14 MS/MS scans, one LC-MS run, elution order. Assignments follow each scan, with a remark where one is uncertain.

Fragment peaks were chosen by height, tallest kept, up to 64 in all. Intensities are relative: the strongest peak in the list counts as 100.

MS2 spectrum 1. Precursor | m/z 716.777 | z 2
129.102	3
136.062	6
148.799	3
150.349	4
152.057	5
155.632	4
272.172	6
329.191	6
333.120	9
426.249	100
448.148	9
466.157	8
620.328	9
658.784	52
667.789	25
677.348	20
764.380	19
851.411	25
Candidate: [Gln->pyro-Glu]-QSS[Phospho]TDSSGGHPGPR
Certainty: 0.35
Lower-ranked matches: [Gln->pyro-Glu]-QS[Phospho]STDSSGGHPGPR - 0.35; [Gln->pyro-Glu]-QSST[Phospho]DSSGGHPGPR - 0.25
The peaks do not settle the modification site.
Protein: WW domain-containing transcription regulator protein 1 (WWTR1, Q9GZV5)
Protein positions: 64-77
Species: Homo sapiens
Annotated peaks, assuming the first:
- y2, 272.172
- y3, 329.191
- y4, 426.249
- y6, 620.328
- prec-H3PO4²⁺, 667.789
- y7, 677.348
- y8, 764.380
- y9, 851.411

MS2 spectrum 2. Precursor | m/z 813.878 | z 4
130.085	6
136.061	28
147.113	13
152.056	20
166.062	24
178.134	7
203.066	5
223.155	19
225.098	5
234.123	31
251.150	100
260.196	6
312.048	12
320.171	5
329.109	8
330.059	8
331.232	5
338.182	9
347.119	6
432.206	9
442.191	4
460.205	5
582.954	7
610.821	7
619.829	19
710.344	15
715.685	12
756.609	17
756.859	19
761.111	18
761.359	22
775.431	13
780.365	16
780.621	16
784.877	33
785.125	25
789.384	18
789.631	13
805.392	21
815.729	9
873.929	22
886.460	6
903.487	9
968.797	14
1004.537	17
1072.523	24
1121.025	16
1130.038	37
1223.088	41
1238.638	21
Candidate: LHSDSGISVDS[Phospho]QSLHDQQPHTQTASGQALK
Certainty: 0.50
Lower-ranked matches: LHSDSGISVDSQS[Phospho]LHDQQPHTQTASGQALK - 0.35
The peaks do not settle the modification site.
Protein: Tumor necrosis factor receptor superfamily member 16 (NGFR, P08138)
Protein positions: 301-330
Species: Homo sapiens
Annotated peaks, assuming the first:
- y1-NH3, 130.085
- y1, 147.113
- int(SD), 203.066
- a2, 223.155
- int(HS), 225.098
- b2, 251.150
- y2, 260.196
- b3-H2O, 320.171
- y3, 331.232
- b3, 338.182
- int(SDSG), 347.119
- y16³⁺, 582.954
- y12-H2O²⁺, 610.821
- y12²⁺, 619.829
- b7, 710.344
- y8, 775.431
- prec-H3PO4⁴⁺, 789.384
- prec-H3PO4⁴⁺ 13C, 789.631
- y15²⁺, 805.392
- y16²⁺, 873.929
- y9-NH3, 886.460
- y9, 903.487
- y10, 1004.537
- y20-H3PO4²⁺, 1072.523
- y21-H3PO4²⁺, 1130.038
- y23-H3PO4²⁺, 1223.088
- y12, 1238.638

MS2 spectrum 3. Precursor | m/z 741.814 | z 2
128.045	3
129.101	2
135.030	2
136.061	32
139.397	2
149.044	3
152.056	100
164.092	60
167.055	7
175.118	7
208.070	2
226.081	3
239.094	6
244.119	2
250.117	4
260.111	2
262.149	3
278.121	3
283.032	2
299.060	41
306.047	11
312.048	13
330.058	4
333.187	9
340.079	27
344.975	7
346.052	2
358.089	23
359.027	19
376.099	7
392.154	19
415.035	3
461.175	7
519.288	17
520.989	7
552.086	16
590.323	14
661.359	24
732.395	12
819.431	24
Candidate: [Gln->pyro-Glu]-QS[Phospho]PNSSSAAASVASR
Certainty: 0.80
Lower-ranked matches: [Gln->pyro-Glu]-QSPNS[Phospho]SSAAASVASR - 0.10; [Gln->pyro-Glu]-QSPNSS[Phospho]SAAASVASR - 0.10
The peaks do not settle the modification site.
Protein: Probable E3 ubiquitin-protein ligase IRF2BPL (IRF2BPL, Q9H1B7)
Protein positions: 214-228
Species: Homo sapiens
Annotated peaks, assuming the first:
- y1, 175.118
- y2, 262.149
- y3, 333.187
- b4-H3PO4, 392.154
- y5, 519.288
- y6, 590.323
- y7, 661.359
- y8, 732.395
- y9, 819.431

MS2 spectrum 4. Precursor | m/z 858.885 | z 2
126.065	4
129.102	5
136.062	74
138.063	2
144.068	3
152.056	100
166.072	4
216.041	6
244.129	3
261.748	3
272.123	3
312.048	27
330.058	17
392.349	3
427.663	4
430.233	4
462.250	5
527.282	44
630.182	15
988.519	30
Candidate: DGVY[Phospho]DVPLHNPPDAK
Certainty: 0.90
Molecular formula: C73H110N19O27P
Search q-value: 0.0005
Protein: Enhancer of filamentation 1 (NEDD9, Q14511)
Protein positions: 342-356
Species: Homo sapiens
Annotated peaks:
- y1-H2O, 129.102
- Y(ph) immonium, 216.041
- a3, 244.129
- b3, 272.123
- y4, 430.233
- y5, 527.282
- b5, 630.182
- y9, 988.519

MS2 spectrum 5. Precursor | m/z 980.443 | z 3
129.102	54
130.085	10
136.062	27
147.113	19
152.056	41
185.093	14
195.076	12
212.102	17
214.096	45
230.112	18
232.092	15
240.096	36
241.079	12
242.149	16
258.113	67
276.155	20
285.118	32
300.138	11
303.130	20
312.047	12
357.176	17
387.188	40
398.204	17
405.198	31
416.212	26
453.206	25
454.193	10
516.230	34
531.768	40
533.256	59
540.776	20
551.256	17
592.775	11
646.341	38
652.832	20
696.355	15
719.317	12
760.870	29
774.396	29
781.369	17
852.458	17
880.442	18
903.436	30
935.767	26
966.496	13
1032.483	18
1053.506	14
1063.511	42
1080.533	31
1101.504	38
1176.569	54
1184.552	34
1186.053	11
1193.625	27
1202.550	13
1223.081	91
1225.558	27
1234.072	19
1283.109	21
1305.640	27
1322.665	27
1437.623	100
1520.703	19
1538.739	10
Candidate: QEVNPVRQEIESETTS[Phospho]EEQIQEEK
Certainty: 0.95
Molecular formula: C117H192N33O53P
Protein: Versican core protein (VCAN, P13611)
Protein positions: 2101-2124
Species: Homo sapiens
Annotated peaks:
- y1-H2O, 129.102
- y1-NH3, 130.085
- y1, 147.113
- int(NP), 212.102
- a2, 230.112
- b2-H2O, 240.096
- b2-NH3, 241.079
- int(QI), 242.149
- y2, 276.155
- b3, 357.176
- y3-H2O, 387.188
- y3, 405.198
- b4-H2O, 453.206
- b4-NH3, 454.193
- y4-NH3, 516.230
- b9-H2O²⁺, 531.768
- y4, 533.256
- b9²⁺, 540.776
- y5, 646.341
- b11-H2O²⁺, 652.832
- b12-H2O²⁺, 696.355
- b13-H2O²⁺, 760.870
- y6, 774.396
- y7, 903.436
- y8, 1032.483
- b9-NH3, 1063.511
- b9, 1080.533
- y9-H3PO4, 1101.504
- y20-H3PO4²⁺, 1186.053
- b10, 1193.625
- y10-H3PO4, 1202.550
- b11-NH3, 1305.640
- b11, 1322.665
- b13, 1538.739

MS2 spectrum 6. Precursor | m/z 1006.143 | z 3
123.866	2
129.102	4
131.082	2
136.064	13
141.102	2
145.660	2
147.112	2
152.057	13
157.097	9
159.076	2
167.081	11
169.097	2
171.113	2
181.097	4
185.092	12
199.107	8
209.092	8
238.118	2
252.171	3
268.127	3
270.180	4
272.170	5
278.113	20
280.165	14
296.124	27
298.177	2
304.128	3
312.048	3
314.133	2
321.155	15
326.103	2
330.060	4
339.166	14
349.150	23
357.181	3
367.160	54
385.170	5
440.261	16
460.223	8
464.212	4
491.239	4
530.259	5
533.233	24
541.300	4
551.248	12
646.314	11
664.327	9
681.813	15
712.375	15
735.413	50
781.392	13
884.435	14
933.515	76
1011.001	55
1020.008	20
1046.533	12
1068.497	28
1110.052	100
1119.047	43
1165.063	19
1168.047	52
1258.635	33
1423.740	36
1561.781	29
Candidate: EPSAPSIPTPAYQSS[Phospho]PAGGHAPTPPTPAPR
Certainty: 0.75
Lower-ranked matches: EPSAPSIPTPAYQS[Phospho]SPAGGHAPTPPTPAPR - 0.10
The peaks do not settle the modification site.
Protein: Programmed cell death 6-interacting protein (PDCD6IP, Q8WUM4)
Protein positions: 716-745
Species: Homo sapiens
Annotated peaks, assuming the first:
- int(SA-CO), 131.082
- int(AP-CO), 141.102
- int(PS-CO), 157.097
- int(SA), 159.076
- int(PS-H2O), 167.081
- int(AP), 169.097
- int(PS), 185.092
- a2, 199.107
- b2-H2O, 209.092
- y2, 272.170
- int(PSI-H2O), 280.165
- b3-H2O, 296.124
- int(PSI), 298.177
- b3, 314.133
- b4-H2O, 367.160
- b4, 385.170
- y4, 440.261
- b5-H2O, 464.212
- int(PAGGHA), 491.239
- int(PTPAY), 530.259
- y5, 541.300
- b6-H2O, 551.248
- b7-H2O, 664.327
- y15²⁺, 712.375
- y7, 735.413
- y9, 933.515
- y21-H3PO4²⁺, 1020.008
- y23-H3PO4²⁺, 1119.047
- y23²⁺, 1168.047
- y15, 1423.740

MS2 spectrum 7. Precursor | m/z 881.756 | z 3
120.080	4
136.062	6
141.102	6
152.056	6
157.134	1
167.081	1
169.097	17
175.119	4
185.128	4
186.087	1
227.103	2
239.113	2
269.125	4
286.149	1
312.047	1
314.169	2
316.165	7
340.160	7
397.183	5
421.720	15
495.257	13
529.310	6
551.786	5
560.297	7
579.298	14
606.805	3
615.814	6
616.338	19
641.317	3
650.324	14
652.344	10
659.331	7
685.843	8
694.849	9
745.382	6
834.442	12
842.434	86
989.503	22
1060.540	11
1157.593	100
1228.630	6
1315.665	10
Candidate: no reliable match

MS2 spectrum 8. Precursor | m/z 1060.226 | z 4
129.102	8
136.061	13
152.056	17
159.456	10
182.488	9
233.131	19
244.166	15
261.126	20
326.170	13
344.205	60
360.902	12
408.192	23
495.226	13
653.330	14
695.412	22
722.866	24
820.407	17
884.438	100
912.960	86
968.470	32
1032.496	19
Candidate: M[Oxidation]LFSPEEMDLS[Phospho]QEQPLDAQQGPPEPAQESLSGSESKPK
Certainty: 0.50
Lower-ranked matches: M[Oxidation]LFS[Phospho]PEEMDLSQEQPLDAQQGPPEPAQESLSGSESKPK - 0.10; something unlisted - 0.40
The peaks do not settle the modification site.
Annotated peaks, assuming the first:
- y1-H2O, 129.102
- a2, 233.131
- y2, 244.166
- b2, 261.126
- int(PLD), 326.170
- b3, 408.192
- b4, 495.226
- y14²⁺, 722.866
- y17²⁺, 884.438
- y18²⁺, 912.960
- y19-NH3²⁺, 968.470
- y20-NH3²⁺, 1032.496

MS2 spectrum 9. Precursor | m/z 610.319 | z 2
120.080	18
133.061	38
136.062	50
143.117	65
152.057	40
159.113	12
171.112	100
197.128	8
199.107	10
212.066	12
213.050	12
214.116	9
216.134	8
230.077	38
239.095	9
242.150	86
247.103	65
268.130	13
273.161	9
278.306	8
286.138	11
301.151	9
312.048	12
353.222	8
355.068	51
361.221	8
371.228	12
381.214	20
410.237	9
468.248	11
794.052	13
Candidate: unknown

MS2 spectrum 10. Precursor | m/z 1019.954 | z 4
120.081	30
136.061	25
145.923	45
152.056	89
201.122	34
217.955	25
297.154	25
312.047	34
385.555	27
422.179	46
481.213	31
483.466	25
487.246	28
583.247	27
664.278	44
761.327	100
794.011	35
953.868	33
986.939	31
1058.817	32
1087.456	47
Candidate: SLASQPTELNSEVLEQSQQSTSLTFGEGAES[Phospho]PGGQSC[Carbamidomethyl]R
Certainty: 0.60
Lower-ranked matches: something unlisted - 0.40
Annotated peaks:
- F immonium, 120.081
- b2, 201.122
- y3, 422.179
- b5, 487.246
- y6, 664.278
- y7, 761.327
- y11-H3PO4, 1087.456

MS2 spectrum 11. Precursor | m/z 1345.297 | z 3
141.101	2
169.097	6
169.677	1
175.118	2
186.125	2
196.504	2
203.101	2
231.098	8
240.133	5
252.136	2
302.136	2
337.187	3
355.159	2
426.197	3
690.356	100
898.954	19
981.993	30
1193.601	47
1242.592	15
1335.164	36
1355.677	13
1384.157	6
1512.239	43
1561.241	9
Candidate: TEAPAPASSTPQEPWPGPTAPS[Phospho]PTSRPPWAVDPAFAER
Certainty: 0.90
Molecular formula: C178H262N47O59P
Protein: PDZ and LIM domain protein 7 (PDLIM7, Q9NR12)
Protein positions: 196-233
Species: Homo sapiens
Annotated peaks:
- int(AP-CO), 141.101
- int(AP), 169.097
- y1, 175.118
- a2, 203.101
- b2, 231.098
- int(APA), 240.133
- int(PGP), 252.136
- b3, 302.136
- int(APAP), 337.187
- int(PQE), 355.159
- y6, 690.356
- y16²⁺, 898.954
- y18-H3PO4²⁺, 981.993
- y23-H3PO4²⁺, 1193.601
- y23²⁺, 1242.592
- y25-H3PO4²⁺, 1335.164
- y12, 1355.677
- y25²⁺, 1384.157
- y28-H3PO4²⁺, 1512.239
- y28²⁺, 1561.241

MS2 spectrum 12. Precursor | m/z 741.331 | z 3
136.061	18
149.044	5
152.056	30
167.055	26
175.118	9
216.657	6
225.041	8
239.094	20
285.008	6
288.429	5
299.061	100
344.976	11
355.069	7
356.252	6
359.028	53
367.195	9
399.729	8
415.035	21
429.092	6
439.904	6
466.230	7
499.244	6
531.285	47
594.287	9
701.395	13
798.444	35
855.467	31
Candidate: DS[Phospho]PLAQLADSC[Carbamidomethyl]EGPGLGALDR
Certainty: 0.85
Lower-ranked matches: something unlisted - 0.15
Molecular formula: C88H145N26O37PS
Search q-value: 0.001
Protein: Protein WWC3 (WWC3, Q9ULE0)
Protein positions: 602-622
Species: Homo sapiens
Annotated peaks:
- y1, 175.118
- y8²⁺, 399.729
- b5-H3PO4, 466.230
- y5, 531.285
- b6-H3PO4, 594.287
- y7, 701.395
- y8, 798.444
- y9, 855.467

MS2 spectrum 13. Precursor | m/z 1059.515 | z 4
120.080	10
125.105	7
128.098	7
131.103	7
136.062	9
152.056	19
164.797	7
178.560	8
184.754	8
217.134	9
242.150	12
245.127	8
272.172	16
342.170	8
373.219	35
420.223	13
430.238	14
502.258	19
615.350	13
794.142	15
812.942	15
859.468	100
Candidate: VTIQELTAPLLTTAQAKPGETQEEETNS[Phospho]GEEPFIETPR
Certainty: 0.15
Lower-ranked matches: VTIQELT[Phospho]APLLTTAQAKPGETQEEETNSGEEPFIETPR - 0.05; VTIQELTAPLLTTAQAKPGETQEEET[Phospho]NSGEEPFIETPR - 0.05; VTIQELTAPLLT[Phospho]TAQAKPGETQEEETNSGEEPFIETPR - 0.05; something unlisted - 0.70
The peaks do not settle the modification site.
Annotated peaks, assuming the first:
- F immonium, 120.080
- int(PF-CO), 217.134
- int(IQ), 242.150
- int(PF), 245.127
- y2, 272.172
- y3, 373.219
- y7²⁺, 430.238
- y4, 502.258
- y5, 615.350
- y7, 859.468

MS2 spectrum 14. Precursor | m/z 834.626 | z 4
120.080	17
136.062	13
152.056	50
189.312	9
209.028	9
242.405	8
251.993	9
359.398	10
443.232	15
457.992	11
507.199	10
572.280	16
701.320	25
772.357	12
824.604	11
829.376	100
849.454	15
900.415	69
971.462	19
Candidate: DSLGDFIEHYAQLGPSS[Phospho]PEQLAAGAEEGGGPR
Certainty: 0.35
Lower-ranked matches: DS[Phospho]LGDFIEHYAQLGPSSPEQLAAGAEEGGGPR - 0.10; DSLGDFIEHYAQLGPS[Phospho]SPEQLAAGAEEGGGPR - 0.10; something unlisted - 0.45
The peaks do not settle the modification site.
Annotated peaks, assuming the first:
- F immonium, 120.080
- y5, 443.232
- y6, 572.280
- y7, 701.320
- y8, 772.357
- y9, 829.376
- y10, 900.415
- y11, 971.462

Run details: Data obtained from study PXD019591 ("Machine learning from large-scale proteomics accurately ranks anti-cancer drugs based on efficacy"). Derived from Homo sapiens. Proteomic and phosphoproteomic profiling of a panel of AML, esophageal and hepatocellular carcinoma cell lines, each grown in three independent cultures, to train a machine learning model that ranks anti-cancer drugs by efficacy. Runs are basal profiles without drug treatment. Proteins were subjected to digestion with trypsin. Which instrument? Q Exactive Plus.